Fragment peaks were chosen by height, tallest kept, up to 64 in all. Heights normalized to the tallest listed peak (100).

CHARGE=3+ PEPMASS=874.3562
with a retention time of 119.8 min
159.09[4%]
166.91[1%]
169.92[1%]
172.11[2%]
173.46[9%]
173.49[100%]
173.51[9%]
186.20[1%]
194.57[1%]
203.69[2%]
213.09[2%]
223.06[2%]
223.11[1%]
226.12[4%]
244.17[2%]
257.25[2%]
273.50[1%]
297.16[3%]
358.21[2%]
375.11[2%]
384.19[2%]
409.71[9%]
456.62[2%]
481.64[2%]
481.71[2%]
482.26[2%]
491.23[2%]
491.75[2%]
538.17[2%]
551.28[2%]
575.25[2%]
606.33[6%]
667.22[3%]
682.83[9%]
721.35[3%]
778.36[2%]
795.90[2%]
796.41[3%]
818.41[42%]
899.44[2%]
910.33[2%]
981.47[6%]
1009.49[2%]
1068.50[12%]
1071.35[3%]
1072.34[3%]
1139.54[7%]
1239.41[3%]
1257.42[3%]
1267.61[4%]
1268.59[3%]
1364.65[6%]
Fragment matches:
| m/z | ion |
|---|---|
| 244.17 | y2 |
| 358.21 | y3 |
| 606.33 | y5 |
| 721.35 | y6 |
| 818.41 | y7 |
| 409.71 | y7^2 |
| 981.47 | y8 |
| 491.23 | y8^2 |
| 1068.50 | y9 |
| 1139.54 | y10 |
| 1267.61 | y12 |
| 1364.65 | y13 |
| 682.83 | y13^2 |
| 375.11 | b4 |
| 538.17 | b5 |
| 667.22 | b6 |
| 910.33 | b8 |
| 1071.35 | b9 |
| 1257.42 | b10 |
| 1239.41 | b10-18 |
| 213.09 | internal-PD |
| 226.12 | internal-PGA |
| 297.16 | internal-PGAA |
| 384.19 | internal-PGAAS |
| 575.25 | internal-PDFTN |
| 159.09 | imm(W) |
Proposed peptide: DGSDYEGWC(+58.01)WPGAASYPDFTNPK (prob. 99%)
Chemical formula: C118H153N27O40S
Calculated mass: 2620.0489 Da
Measured neutral mass: 2620.047 Da
Residues the ladder does not order: D1-D4, G7-W8, G12-A13, F19-T20, P22-K23

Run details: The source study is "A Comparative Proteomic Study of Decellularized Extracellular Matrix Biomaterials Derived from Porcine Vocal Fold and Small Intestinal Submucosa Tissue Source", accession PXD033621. The sample material stems from Sus scrofa. The sample: material: vocal fold; treatment: decellularized. The peptides result from digestion with trypsin. Instrument = Orbitrap Fusion.